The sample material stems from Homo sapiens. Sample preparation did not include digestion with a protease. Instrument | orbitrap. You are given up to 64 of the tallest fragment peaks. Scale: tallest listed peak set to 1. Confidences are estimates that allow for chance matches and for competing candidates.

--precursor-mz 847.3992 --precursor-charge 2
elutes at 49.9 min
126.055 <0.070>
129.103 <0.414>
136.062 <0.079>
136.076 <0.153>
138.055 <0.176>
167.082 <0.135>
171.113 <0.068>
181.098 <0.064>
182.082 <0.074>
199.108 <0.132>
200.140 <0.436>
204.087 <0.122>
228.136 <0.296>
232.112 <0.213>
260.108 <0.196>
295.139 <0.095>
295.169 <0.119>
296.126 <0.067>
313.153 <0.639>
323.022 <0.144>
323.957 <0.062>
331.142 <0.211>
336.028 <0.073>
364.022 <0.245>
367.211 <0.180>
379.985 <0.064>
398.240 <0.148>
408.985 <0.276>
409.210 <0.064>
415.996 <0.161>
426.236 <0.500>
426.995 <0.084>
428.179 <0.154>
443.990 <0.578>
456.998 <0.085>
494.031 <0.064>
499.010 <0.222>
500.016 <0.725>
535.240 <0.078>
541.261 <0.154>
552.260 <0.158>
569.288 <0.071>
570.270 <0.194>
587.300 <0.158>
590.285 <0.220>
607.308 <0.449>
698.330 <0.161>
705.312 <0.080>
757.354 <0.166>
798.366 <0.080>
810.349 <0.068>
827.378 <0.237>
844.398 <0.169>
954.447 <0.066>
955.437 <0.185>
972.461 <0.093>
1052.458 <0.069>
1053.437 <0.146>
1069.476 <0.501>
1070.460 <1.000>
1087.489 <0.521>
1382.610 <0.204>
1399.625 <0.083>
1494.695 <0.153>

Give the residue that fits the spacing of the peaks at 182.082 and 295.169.
Subtraction gives 113.087, which matches the residue mass of leucine or isoleucine (L/I) (113.084).

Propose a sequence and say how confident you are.
1) QMAKQQEQDPTNLY - very high, 99%

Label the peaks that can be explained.
1070.46 -> b9-NH3; 313.15 -> int. PTN; 1087.49 -> b9; 1069.48 -> b9-H2O; 426.24 -> int. PTNL; 607.31 -> y5; 200.14 -> int. AK; 228.14 -> int. NL; 827.38 -> b7-NH3; 590.29 -> y5-NH3; 232.11 -> a2; 331.14 -> b3; 1382.61 -> b12-NH3; 260.11 -> b2; 570.27 -> b5-NH3; 955.44 -> b8-NH3; 844.40 -> b7; 698.33 -> b6-NH3; 587.30 -> b5; 428.18 -> int. DPTN; 1494.70 -> b13-H2O; 136.08 -> Imm-Y; 199.11 -> int. PT; 295.17 -> y2; 295.14 -> int. PTN-H2O; 972.46 -> b8; 1399.63 -> b12; 705.31 -> y6-NH3; 535.24 -> b9-H2O++; 182.08 -> y1; 569.29 -> b5-H2O; 171.11 -> int. PT-CO; 954.45 -> b8-H2O; 181.10 -> int. PT-H2O; 409.21 -> y3

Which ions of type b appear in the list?
b2, b3, b5, b7, b8, b9 and b12.

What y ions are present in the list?
y1, y2, y3 and y5.

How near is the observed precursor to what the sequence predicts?
Taking 847.3961 as the calculated m/z, the error equals +3.6 ppm.